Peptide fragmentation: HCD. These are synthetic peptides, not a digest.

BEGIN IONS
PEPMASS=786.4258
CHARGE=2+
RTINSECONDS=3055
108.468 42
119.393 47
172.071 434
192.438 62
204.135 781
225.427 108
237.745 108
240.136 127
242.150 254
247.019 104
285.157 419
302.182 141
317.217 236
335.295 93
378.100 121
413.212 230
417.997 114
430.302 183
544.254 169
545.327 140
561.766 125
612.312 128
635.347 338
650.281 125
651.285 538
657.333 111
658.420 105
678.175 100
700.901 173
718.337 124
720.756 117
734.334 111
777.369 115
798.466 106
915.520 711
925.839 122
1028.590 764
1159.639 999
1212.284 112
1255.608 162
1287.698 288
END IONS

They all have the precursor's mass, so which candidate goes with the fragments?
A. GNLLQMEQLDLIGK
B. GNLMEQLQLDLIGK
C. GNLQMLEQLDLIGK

C, i.e. GNLQMLEQLDLIGK. Looking at matched b and y ions, we get 11 for A, 9 for B and 15 for C.

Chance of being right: 0.99
Fragment matches: 172.071 [b2], 204.135 [y2], 242.150 [int LQ], 285.157 [b3], 317.217 [y3], 413.212 [b4], 430.302 [y4], 544.254 [b5], 545.327 [y5], 635.347 [y11-H2O(2+)], 657.333 [b6], 658.420 [y6], 700.901 [y12(2+)], 915.520 [y8], 1028.590 [y9], 1159.639 [y10], 1287.698 [y11]